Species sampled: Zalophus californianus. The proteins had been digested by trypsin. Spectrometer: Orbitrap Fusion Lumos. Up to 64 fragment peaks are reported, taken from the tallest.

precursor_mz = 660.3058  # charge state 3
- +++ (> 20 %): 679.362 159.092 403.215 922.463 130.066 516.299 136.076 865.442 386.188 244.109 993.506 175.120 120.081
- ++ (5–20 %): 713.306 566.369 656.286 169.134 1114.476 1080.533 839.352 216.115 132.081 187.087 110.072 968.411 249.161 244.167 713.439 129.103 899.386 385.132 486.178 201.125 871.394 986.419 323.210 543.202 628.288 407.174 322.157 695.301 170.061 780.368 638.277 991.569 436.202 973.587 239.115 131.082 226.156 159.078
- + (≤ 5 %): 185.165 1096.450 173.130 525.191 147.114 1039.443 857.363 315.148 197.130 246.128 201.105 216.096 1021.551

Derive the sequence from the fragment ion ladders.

Precursor m/z = 660.3058, charge = 3+, neutral mass = 1977.896 Da.

y series read C-terminus first; origin at water plus a proton (19.018):
y1 175.120: +156.102 = R
y3 403.215: +228.095 = a gap that could be D + L/I, or E + V, or M + P, or N + N
y4 516.299: +113.084 = L/I
y5 679.362: +163.063 = Y
y6 865.442: +186.080 = W
y7 922.463: +57.021 = G
y8 993.506: +71.043 = A
y9 1080.533: +87.027 = S
From the last y ion to the intact peptide (MH+): 898.37 = a gap that this step does not resolve

b ions in order from the N-terminus, measured from a proton (1.007):
b(n) 385.132: +384.125 = a gap that this step does not resolve
b(n) 486.178: +101.046 = T
b(n) 543.202: +57.024 = G
b(n) 656.286: +113.084 = L/I
b(n) 713.306: +57.020 = G
b(n) 899.386: +186.080 = W
b(n) 986.419: +87.033 = S
b(n) 1114.476: +128.057 = a gap that could be Q, or A + G

Partial sequence: [gap 384.125]TGLGWSAGWYL[gap 228.095]R. L is written for L/I.

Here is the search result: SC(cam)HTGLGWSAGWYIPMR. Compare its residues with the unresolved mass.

The gap of 384.125 is SC(cam)H, calculated 384.122.
The gap of 228.095 is PM, calculated 228.093.
Whole peptide: calculated 1977.898 Da, measured 1977.896.

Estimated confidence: 99%
Interpreted peaks:
- 175.120: y1
- 403.215: y3
- 516.299: y4
- 679.362: y5
- 865.442: y6
- 922.463: y7
- 993.506: y8
- 1080.533: y9
- 385.132: b3
- 486.178: b4
- 543.202: b5
- 656.286: b6
- 713.306: b7
- 899.386: b8
- 986.419: b9
- 1114.476: b11
- 386.188: y3-NH3
- 525.191: b5-H2O
- 638.277: b6-H2O
- 695.301: b7-H2O
- 968.411: b9-H2O
- 1039.443: b10-H2O
- 628.288: a6
- 871.394: a8
- 131.082: int. TG-CO
- 159.078: int. TG
- 216.115: int. GW-CO
- 239.115: int. HT
- 244.109: int. GW
- 315.148: int. AGW
- 407.174: int. GWY
- 110.072: Imm-H
- 136.076: Imm-Y
- 159.092: Imm-W